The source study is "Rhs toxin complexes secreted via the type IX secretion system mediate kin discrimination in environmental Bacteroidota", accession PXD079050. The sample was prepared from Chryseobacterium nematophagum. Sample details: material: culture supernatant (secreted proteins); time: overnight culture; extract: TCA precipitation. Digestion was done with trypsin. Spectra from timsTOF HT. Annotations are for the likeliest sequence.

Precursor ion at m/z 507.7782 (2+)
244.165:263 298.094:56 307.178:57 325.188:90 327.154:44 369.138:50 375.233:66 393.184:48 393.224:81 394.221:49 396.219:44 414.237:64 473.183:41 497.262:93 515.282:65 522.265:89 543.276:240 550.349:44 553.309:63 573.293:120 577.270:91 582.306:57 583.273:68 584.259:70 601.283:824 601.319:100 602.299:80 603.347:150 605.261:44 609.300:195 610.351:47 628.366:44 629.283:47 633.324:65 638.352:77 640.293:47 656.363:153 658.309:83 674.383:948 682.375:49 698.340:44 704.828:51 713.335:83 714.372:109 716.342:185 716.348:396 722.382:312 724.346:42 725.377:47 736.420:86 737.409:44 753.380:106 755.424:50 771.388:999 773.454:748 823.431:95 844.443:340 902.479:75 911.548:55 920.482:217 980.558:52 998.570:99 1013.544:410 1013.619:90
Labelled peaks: y2 244.17; y5 601.32; y6 716.35; y7 844.44; b4 414.24; b5 543.28; b6 656.36; b7 771.39; y6-H2O 698.34; b6-H2O 638.35; b7-H2O 753.38; a5 515.28; a6 628.37
First choice: GLKDELDPK - almost certain, 99%
Modified residues: none | Theoretical neutral mass: 1013.5393 Da | Error: +2.5 ppm | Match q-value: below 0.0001 | Precursor neutral mass: 1013.542 Da | Order taken from the database: G1-L2, P8-K9